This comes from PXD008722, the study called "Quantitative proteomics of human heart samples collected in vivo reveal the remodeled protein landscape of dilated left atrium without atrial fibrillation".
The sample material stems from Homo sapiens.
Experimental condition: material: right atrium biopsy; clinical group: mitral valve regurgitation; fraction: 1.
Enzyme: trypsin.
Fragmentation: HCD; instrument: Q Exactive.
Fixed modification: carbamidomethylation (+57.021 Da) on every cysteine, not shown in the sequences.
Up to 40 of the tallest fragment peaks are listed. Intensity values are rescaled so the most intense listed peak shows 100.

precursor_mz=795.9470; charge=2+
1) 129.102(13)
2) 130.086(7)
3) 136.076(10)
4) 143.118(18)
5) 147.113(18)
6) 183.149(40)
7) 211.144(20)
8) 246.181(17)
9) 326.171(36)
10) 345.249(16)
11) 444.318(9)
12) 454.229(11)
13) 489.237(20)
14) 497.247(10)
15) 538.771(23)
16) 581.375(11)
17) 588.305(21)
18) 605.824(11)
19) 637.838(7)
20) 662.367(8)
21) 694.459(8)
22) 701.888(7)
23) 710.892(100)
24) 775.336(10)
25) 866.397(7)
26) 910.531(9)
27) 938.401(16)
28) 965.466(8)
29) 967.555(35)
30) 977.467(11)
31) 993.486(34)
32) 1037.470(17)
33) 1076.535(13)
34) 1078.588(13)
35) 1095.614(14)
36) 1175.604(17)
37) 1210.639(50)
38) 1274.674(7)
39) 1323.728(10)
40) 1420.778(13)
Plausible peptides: {"GIPLDQGSELHVVVK": "99%"}
Mods: none | Elemental formula: C71H119N19O22 | Calculated mass: 1589.8777 Da | Intensity explained: 73% | Cleavages seen: 12 of 14 | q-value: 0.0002 | Neutral mass: 1589.879 Da
Fragment matches:
129.102: y1-H2O
130.086: y1-NH3
143.118: a2
147.113: y1
183.149: int(IP-CO)
211.144: int(IP)
246.181: y2
326.171: int(PLD)
345.249: y3
444.318: y4
454.229: int(PLDQ)
581.375: y5
605.824: y11^2
662.367: y12^2
694.459: y6
701.888: y13-H2O^2
710.892: y13^2
910.531: y8
967.555: y9
993.486: b10-NH3
1078.588: y10-NH3
1095.614: y10
1210.639: y11
1323.728: y12
1420.778: y13